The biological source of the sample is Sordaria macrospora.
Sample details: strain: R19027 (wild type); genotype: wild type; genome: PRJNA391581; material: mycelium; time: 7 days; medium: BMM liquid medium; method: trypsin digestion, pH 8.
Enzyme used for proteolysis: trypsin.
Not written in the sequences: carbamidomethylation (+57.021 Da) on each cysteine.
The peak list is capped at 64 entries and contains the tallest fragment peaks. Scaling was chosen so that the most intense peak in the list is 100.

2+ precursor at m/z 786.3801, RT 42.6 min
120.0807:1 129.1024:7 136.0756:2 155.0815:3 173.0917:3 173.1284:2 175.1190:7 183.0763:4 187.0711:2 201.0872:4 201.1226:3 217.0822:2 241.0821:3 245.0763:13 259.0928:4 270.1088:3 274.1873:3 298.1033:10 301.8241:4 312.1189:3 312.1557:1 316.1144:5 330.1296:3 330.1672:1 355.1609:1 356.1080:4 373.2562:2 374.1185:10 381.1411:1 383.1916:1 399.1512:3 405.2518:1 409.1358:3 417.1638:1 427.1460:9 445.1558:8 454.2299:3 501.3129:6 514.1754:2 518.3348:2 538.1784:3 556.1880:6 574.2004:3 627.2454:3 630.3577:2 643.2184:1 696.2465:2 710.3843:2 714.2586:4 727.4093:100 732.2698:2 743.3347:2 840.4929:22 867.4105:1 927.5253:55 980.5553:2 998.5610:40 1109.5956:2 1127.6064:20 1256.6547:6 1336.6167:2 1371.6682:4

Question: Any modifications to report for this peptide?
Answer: No, nothing to report.

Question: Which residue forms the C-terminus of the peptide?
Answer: The residue is arginine (R).

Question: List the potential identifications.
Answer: EADEEASLPEQVVR, 0.99

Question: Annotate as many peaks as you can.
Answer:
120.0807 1 ?
129.1024 7 ?
136.0756 2 ?
155.0815 3 ?
173.0917 3 a2
173.1284 2 SL-CO internal
175.1190 7 y1
183.0763 4 b2-H2O
187.0711 2 AD internal
201.0872 4 b2
201.1226 3 SL internal
217.0822 2 DE-CO internal
241.0821 3 EE-H2O internal
245.0763 13 DE internal
259.0928 4 EE internal
270.1088 3 ?
274.1873 3 y2
298.1033 10 b3-H2O
301.8241 4 ?
312.1189 3 EEA-H2O internal
312.1557 1 ?
316.1144 5 b3
330.1296 3 EEA internal
330.1672 1 ?
355.1609 1 PEQ internal
356.1080 4 DEE-H2O internal
373.2562 2 y3
374.1185 10 DEE internal
381.1411 1 ?
383.1916 1 ?
399.1512 3 ?
405.2518 1 ?
409.1358 3 ?
417.1638 1 a4
427.1460 9 b4-H2O
445.1558 8 b4
454.2299 3 PEQV internal
501.3129 6 y4
514.1754 2 ?
518.3348 2 ?
538.1784 3 ?
556.1880 6 b5-H2O
574.2004 3 b5
627.2454 3 ?
630.3577 2 y5
643.2184 1 ?
696.2465 2 ?
710.3843 2 y6-NH3
714.2586 4 b7-H2O
727.4093 100 y6
732.2698 2 b7
743.3347 2 ?
840.4929 22 y7
867.4105 1 ?
927.5253 55 y8
980.5553 2 y9-H2O
998.5610 40 y9
1109.5956 2 y10-H2O
1127.6064 20 y10
1256.6547 6 y11
1336.6167 2 ?
1371.6682 4 y12

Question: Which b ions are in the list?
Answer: b2, b3, b4, b5 and b7.

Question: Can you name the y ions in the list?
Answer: y1, y2, y3, y4, y5, y6, y7, y8, y9, y10, y11 and y12.

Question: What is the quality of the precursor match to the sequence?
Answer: The theoretical value, m/z 786.3810, yields a relative error of -1.2 ppm.